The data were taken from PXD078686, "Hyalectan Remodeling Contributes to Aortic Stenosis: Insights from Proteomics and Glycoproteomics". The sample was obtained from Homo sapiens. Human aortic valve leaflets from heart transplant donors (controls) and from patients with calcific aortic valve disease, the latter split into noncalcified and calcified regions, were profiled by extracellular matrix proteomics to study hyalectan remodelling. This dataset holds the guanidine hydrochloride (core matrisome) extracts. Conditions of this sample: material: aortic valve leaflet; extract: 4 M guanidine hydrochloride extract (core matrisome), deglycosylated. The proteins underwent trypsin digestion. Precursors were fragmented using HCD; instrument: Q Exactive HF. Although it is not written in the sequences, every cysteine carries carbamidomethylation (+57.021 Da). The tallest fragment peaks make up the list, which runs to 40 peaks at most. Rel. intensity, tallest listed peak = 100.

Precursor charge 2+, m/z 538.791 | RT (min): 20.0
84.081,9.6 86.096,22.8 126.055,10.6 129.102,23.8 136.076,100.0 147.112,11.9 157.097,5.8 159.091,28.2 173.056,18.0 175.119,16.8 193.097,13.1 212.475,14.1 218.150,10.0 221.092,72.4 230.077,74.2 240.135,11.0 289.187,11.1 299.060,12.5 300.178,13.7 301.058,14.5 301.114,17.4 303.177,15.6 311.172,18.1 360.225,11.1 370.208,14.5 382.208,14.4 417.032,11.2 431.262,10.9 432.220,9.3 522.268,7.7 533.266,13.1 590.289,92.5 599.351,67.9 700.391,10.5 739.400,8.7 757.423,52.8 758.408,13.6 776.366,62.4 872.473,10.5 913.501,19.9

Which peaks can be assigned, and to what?
147.112: y1 +K, 218.150: y2 +A, 289.187: y3 +A, 360.225: y4 +A, 431.262: y5 +A, 599.351: y7 +PA, 300.178: y7²⁺, 700.391: y8 +T, 757.423: y9 +G, 913.501: y11 +GV, 221.092: b2 +YG, 129.102: y1-H2O, 739.400: y9-H2O, 370.208: y9-H2O²⁺, 193.097: a2, 157.097: internal GV, 240.135: internal PAA, 311.172: internal PAAA, 382.208: internal PAAAA, 84.081: Imm-K-NH3, 136.076: Imm-Y

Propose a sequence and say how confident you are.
{"YGVGTPAAAAAK": 0.99}
Probably mixed in: DGGAWGTEQR (2+, m/z 538.74): 173.056: b2, 175.119: y1, 230.077: b3, 301.114: b4, 303.177: y2, 432.220: y3, 533.266: y4, 590.289: y5, 776.366: y6